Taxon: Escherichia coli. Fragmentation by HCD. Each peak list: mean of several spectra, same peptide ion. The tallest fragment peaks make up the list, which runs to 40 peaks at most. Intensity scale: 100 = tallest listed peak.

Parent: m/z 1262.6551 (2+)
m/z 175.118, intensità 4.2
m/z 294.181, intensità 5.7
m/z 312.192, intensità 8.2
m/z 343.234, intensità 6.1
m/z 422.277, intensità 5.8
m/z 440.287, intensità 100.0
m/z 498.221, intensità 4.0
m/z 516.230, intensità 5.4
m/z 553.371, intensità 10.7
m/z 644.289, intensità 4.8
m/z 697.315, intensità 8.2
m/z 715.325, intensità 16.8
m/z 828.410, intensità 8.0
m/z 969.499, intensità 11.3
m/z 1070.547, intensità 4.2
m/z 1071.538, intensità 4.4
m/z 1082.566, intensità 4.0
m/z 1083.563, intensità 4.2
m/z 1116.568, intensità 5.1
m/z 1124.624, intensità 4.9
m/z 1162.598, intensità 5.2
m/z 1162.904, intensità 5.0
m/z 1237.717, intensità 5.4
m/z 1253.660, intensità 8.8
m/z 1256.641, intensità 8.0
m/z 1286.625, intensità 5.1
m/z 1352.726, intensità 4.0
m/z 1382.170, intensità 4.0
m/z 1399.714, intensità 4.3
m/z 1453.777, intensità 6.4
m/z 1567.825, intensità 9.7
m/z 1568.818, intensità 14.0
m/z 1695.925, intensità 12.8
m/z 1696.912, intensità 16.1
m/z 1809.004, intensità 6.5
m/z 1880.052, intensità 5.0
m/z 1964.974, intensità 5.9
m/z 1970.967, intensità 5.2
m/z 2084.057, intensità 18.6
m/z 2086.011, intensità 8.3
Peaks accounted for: y3 +PVK 343.234, y4 +P 440.287, y5 +L 553.371, y10 1124.624, y12 +DI 1352.726, y13 +T 1453.777, y14 +N(deam) 1568.818, y15 +K 1696.912, y21(2+) 1162.598, b5 516.230, b6 +Q 644.289, b7 +A 715.325, b8 +I 828.410, b10 +KN(deam) 1071.538, y4-H2O 422.277, b5-H2O 498.221, b7-H2O 697.315, prec-H2O(2+) 1253.660, int. PPV 294.181
Interpretation: SLDEAQAIKN(deam)TDIAEELELPPVK - 99%
PTMs: deamidation on N10
Molecular formula: C110H182N26O41
Source protein: Iron-sulfur cluster assembly scaffold protein IscU (iscU, P0ACD4)
Residues the ladder does not order: S1-L2, D3-A5, D12-I13, A14-E18, P21-K23